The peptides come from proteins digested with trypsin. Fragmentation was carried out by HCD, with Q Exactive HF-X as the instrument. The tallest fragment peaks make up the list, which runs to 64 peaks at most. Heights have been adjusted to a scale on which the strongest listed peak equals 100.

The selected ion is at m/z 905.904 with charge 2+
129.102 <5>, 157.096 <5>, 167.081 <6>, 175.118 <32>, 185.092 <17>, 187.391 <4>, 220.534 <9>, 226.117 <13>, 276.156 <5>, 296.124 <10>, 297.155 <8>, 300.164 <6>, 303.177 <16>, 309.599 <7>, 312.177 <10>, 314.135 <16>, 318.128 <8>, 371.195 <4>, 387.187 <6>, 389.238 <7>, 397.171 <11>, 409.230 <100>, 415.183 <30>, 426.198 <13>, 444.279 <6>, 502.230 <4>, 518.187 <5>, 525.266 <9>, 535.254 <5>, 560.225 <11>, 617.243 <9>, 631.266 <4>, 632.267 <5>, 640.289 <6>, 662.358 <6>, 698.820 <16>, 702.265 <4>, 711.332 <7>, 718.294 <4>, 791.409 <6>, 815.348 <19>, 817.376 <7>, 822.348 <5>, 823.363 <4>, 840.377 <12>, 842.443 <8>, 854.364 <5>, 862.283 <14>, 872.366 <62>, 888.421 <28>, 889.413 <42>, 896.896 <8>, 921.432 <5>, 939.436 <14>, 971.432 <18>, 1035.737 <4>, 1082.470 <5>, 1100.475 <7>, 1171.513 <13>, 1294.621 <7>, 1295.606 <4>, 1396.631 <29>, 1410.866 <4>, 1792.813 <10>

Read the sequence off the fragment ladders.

The precursor, m/z 905.904 with charge state 2+, has neutral mass 1809.793 Da.

The y ladder begins at 19.018 (water plus a proton) and is read from the C-terminus:
y1 175.118: +156.100 = R
y2 312.177: +137.059 = H
y3 409.230: +97.053 = P
y4 560.225: +150.995 = C(+47.98)
y5 617.243: +57.018 = G
y6 718.294: +101.051 = T
y7 815.348: +97.054 = P
y8 872.366: +57.018 = G
y9 971.432: +99.066 = V
y10 1100.475: +129.043 = E
y11 1171.513: +71.038 = A
y13 1396.631: +225.118 = a mass that would fit P + Q
Between the last y ion and the whole peptide (MH+): 414.17 = unidentified residues

b series, N-terminal end first, starting from the mass of a proton (1.007):
b2 185.092: +184.085 = a mass that would fit P + S
b3 314.135: +129.043 = E
b4 415.183: +101.048 = T
b6 640.289: +225.106 = a mass that would fit P + Q
b7 711.332: +71.043 = A
b8 840.377: +129.045 = E
b9 939.436: +99.059 = V

Partial sequence: <184.085>ET<225.106>AEVGPTGC(triox)PHR.

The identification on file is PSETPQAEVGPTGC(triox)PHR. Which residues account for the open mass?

PS accounts for the 184.085 gap (calc. 184.085).
PQ accounts for the 225.106 gap (calc. 225.111).
Whole peptide: calculated 1809.795 Da, measured 1809.793.

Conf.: 90%
Identified fragments: 157.096 a(2), 167.081 b(2)-H2O, 175.118 y(1), 185.092 b(2), 226.117 int PQ, 296.124 b(3)-H2O, 297.155 int PQA, 312.177 y(2), 314.135 b(3), 318.128 int SET, 387.187 a(4), 397.171 b(4)-H2O, 409.230 y(3), 415.183 b(4), 426.198 int PQAE, 525.266 int PQAEV, 560.225 y(4), 617.243 y(5), 640.289 b(6), 698.820 y(13)^2, 711.332 b(7), 718.294 y(6), 815.348 y(7), 822.348 b(8)-H2O, 840.377 b(8), 854.364 y(8)-H2O, 872.366 y(8), 896.896 parent-H2O^2, 921.432 b(9)-H2O, 939.436 b(9), 971.432 y(9), 1082.470 y(10)-H2O, 1100.475 y(10), 1171.513 y(11), 1396.631 y(13)